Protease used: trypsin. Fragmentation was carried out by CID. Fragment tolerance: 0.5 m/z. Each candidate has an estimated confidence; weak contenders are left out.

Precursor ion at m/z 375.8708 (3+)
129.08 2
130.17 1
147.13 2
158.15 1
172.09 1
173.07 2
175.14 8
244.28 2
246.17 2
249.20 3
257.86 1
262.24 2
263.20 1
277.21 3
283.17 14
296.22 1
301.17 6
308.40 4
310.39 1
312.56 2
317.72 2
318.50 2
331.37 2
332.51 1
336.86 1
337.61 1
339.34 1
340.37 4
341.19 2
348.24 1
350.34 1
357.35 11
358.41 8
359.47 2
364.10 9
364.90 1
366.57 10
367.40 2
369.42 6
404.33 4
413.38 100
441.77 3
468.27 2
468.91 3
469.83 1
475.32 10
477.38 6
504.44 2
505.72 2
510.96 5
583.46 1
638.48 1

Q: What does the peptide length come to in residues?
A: Peptide length = 10 residues.

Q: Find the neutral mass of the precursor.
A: Mass (neutral) 1124.591 Da, computed as (m/z − 1.00728) × 3.

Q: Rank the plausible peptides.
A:
1. DGQPLTPNKR, probability 99%

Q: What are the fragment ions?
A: 175.14 [y1]; 308.40 [y5^2]; 413.38 [y7^2]; 477.38 [y8^2]; 301.17 [b3]; 283.17 [b3-18]

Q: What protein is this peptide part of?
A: Basigin (CGI_10013707, K1Q7U7), residues 250 to 259 (shared; other genes: 2).

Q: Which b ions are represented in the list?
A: b3.